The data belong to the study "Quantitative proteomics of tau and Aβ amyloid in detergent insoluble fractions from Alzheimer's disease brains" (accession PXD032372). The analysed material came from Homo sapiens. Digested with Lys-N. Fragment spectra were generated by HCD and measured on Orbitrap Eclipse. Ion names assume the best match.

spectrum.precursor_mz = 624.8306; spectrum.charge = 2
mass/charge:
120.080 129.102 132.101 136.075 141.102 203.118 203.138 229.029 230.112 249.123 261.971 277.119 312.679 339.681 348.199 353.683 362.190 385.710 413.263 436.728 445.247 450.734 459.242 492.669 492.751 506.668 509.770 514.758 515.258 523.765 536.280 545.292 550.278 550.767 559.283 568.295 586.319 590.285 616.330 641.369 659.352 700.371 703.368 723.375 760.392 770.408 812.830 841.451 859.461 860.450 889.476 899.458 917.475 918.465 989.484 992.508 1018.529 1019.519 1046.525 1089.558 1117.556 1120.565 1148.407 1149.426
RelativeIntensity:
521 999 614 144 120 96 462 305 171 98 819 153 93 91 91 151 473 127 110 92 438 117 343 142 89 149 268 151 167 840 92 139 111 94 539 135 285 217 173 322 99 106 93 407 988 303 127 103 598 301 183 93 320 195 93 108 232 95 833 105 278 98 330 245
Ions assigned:
- 120.080: Imm-F
- 132.101: y1
- 203.138: y2
- 249.123: internal EF-CO
- 277.119: internal EF
- 312.679: b5-NH3 2+
- 385.710: b6 2+
- 413.263: b3
- 450.734: b7-NH3 2+
- 459.242: b7 2+
- 514.758: b8-H2O 2+
- 515.258: b8-NH3 2+
- 523.765: b8 2+
- 550.278: b9-H2O 2+
- 550.767: b9-NH3 2+
- 559.283: b9 2+
- 590.285: y5-H2O
- 641.369: b5
- 770.408: b6
- 899.458: b7-H2O
- 917.475: b7
- 992.508: y8
- 1018.529: a8
- 1046.525: b8
- 1089.558: a9
- 1117.556: b9
- 1120.565: y9
Match: KQRIDEFEAL, probability 99%
Modified residues: none | Monoisotopic mass: 1247.6510 Da | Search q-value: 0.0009 | Protein's organism: Homo sapiens